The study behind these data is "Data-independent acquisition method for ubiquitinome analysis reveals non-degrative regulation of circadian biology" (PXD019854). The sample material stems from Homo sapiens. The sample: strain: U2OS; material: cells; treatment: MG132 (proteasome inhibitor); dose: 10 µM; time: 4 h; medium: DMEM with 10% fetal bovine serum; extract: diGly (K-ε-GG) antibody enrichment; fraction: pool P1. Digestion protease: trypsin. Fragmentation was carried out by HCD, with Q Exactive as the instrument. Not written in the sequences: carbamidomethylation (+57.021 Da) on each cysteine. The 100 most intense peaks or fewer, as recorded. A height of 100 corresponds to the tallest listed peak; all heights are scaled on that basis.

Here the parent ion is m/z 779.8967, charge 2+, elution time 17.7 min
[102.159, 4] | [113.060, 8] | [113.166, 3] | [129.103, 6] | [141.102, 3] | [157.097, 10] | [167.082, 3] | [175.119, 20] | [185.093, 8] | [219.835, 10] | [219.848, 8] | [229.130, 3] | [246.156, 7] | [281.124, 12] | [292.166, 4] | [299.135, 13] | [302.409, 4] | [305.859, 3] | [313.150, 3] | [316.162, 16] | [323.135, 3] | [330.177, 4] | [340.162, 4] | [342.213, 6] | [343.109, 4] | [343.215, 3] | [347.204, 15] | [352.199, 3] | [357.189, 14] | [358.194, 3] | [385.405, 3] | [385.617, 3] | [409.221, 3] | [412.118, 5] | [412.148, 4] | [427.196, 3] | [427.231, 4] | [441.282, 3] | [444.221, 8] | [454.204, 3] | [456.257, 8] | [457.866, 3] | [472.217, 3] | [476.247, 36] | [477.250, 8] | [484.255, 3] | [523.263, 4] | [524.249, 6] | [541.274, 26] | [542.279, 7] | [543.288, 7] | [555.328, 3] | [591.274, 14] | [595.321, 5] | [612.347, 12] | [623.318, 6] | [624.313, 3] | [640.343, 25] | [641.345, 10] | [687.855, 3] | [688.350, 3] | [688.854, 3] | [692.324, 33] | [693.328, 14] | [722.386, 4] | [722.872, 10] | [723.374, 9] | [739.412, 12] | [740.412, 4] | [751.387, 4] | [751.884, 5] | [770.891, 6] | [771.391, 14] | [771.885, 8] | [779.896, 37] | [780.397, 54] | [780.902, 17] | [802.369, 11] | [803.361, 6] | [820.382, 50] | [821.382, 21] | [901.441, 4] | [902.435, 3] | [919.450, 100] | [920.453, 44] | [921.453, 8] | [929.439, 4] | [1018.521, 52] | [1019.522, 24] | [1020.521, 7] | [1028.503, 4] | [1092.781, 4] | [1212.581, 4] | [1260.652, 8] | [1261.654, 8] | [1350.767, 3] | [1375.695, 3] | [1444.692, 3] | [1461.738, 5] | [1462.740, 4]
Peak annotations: 175.12 (y(1)), 246.16 (y(2)), 347.20 (y(3)), 476.25 (y(4)), 591.27 (y(5)), 692.32 (y(6)), 820.38 (y(7)), 919.45 (y(8)), 1018.52 (y(9)), 1260.65 (y(10)), 687.86 (y(11)++), 1461.74 (y(12)), 185.09 (b(2)), 299.14 (b(3)), 541.27 (b(4)), 640.34 (b(5)), 739.41 (b(6)), 1212.58 (b(10)), 229.13 (y(2)-NH3), 330.18 (y(3)-NH3), 802.37 (y(7)-H2O), 803.36 (y(7)-NH3), 901.44 (y(8)-H2O), 167.08 (b(2)-H2O), 281.12 (b(3)-H2O), 523.26 (b(4)-H2O), 524.25 (b(4)-NH3), 623.32 (b(5)-NH3), 722.39 (b(6)-NH3), 157.10 (a(2)), 612.35 (a(5)), 770.89 (precursor-H2O++), 771.39 (precursor-NH3++), 779.90 (precursor++), 342.21 (int K(gg)V), 357.19 (int NK(gg)), 441.28 (int K(gg)VV), 444.22 (int SNK(gg)), 456.26 (int NK(gg)V), 543.29 (int SNK(gg)V), 555.33 (int NK(gg)VV), 343.22 (int K(gg)V M+1), 358.19 (int NK(gg) M+1), 477.25 (y(4) M+1), 542.28 (b(4) M+1), 641.35 (b(5) M+1), 693.33 (y(6) M+1), 740.41 (b(6) M+1), 771.89 (precursor-NH3++ M+1), 780.40 (precursor++ M+1), 780.90 (precursor++ M+2), 821.38 (y(7) M+1), 920.45 (y(8) M+1), 921.45 (y(8) M+2), 1019.52 (y(9) M+1), 1020.52 (y(9) M+2), 1261.65 (y(10) M+1), 1462.74 (y(12) M+1)
ID: PSNK(gg)VVQTDETAR (0.99)
Calculated monoisotopic mass: 1557.7747 Da | Matched intensity: 82% | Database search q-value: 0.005 | Source protein: Ubiquitin-like modifier-activating enzyme 6 (UBA6, A0AVT1) | Location: 797-809 | Residues whose order the peaks leave open: none